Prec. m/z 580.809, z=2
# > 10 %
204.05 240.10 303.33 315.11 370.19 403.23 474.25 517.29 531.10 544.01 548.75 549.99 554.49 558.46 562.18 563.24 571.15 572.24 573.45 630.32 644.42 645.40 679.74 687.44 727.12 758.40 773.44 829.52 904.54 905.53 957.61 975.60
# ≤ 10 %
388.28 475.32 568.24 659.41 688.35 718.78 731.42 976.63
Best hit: [Carbamidomethyl]-KAMEAVAAQGK (55%) or K[Carbamidomethyl]AMEAVAAQGK (35%)
The fragments leave the site open.
Neutral mass: 1159.603 Da
Labelled peaks for the first candidate: 204.05 [y2+] | 240.10 [b2-NH3+] | 370.19 [b3-H2O+] | 388.28 [b3+] | 403.23 [y4+] | 474.25 [y5+] | 475.32 [y5+ isotope] | 517.29 [b4+] | 572.24 [p-H2O++] | 644.42 [y7+] | 645.40 [y7+ isotope] | 659.41 [a6+] | 687.44 [b6+] | 688.35 [b6+ isotope] | 758.40 [b7+] | 773.44 [y8+] | 829.52 [b8+] | 904.54 [y9+] | 905.53 [y9+ isotope] | 957.61 [b9+] | 975.60 [y10+] | 976.63 [y10+ isotope]

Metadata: The origin of the sample is Mus musculus. Experimental condition: strain: C57BL/6J; material: soleus muscle; treatment: hypergravity. Enzymatic digestion was performed using trypsin. The data come from LTQ Orbitrap Elite. Fragments were measured at unit resolution, so match them within 0.5 m/z.